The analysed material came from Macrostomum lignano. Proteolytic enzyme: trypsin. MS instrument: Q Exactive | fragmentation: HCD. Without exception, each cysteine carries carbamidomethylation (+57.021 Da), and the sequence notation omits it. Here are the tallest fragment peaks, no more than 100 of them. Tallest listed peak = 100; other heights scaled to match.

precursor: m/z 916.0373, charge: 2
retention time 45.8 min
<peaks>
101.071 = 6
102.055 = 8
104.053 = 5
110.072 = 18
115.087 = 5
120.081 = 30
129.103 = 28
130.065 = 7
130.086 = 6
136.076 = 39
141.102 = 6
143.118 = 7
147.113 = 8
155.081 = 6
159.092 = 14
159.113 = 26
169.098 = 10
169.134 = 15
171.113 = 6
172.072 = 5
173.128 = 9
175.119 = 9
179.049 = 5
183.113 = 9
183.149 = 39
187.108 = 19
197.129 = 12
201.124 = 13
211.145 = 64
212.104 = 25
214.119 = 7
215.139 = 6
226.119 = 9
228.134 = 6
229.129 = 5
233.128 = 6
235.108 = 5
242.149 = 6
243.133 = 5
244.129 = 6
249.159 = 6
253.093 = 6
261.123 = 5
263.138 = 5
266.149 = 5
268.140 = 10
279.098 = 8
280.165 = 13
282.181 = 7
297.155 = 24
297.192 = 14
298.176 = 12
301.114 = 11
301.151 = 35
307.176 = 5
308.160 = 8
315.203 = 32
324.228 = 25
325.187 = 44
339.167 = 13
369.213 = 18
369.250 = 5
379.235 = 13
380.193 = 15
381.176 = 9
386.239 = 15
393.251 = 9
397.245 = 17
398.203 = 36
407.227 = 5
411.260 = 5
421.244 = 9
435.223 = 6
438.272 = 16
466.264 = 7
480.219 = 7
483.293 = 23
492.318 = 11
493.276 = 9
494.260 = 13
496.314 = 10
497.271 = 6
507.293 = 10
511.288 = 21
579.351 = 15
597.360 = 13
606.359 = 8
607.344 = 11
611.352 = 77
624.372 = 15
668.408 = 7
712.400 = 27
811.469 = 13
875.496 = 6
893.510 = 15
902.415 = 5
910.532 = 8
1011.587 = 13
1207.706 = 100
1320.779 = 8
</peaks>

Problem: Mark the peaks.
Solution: [(147.11, "y_1"), (315.20, "y_3"), (386.24, "y_4"), (611.35, "y_6"), (712.40, "y_7"), (811.47, "y_8"), (910.53, "y_9"), (1011.59, "y_10"), (1207.71, "y_12"), (1320.78, "y_13"), (187.11, "b_2"), (301.15, "b_3"), (398.20, "b_4"), (511.29, "b_5"), (624.37, "b_6"), (129.10, "y_1-18"), (130.09, "y_1-17"), (201.12, "y_2-17"), (297.19, "y_3-18"), (298.18, "y_3-17"), (369.21, "y_4-17"), (497.27, "y_5-17"), (893.51, "y_9-17"), (169.10, "b_2-18"), (380.19, "b_4-18"), (381.18, "b_4-17"), (493.28, "b_5-18"), (494.26, "b_5-17"), (606.36, "b_6-18"), (607.34, "b_6-17"), (159.11, "a_2"), (483.29, "a_5"), (169.13, "int. PV-28"), (183.15, "int. PL-28"), (197.13, "int. PV"), (211.15, "int. PL"), (212.10, "int. NP"), (214.12, "int. VN"), (226.12, "int. PQ"), (297.16, "int. PQA"), (324.23, "int. PLL"), (325.19, "int. NPL"), (397.25, "int. PVTV"), (411.26, "int. LPVT"), (438.27, "int. NPLL"), (496.31, "int. PVTVV"), (597.36, "int. PVTVVT"), (101.07, "imm. Q")]

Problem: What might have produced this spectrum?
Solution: {"SVNPLLPVTVVTPQAPAK": 0.99}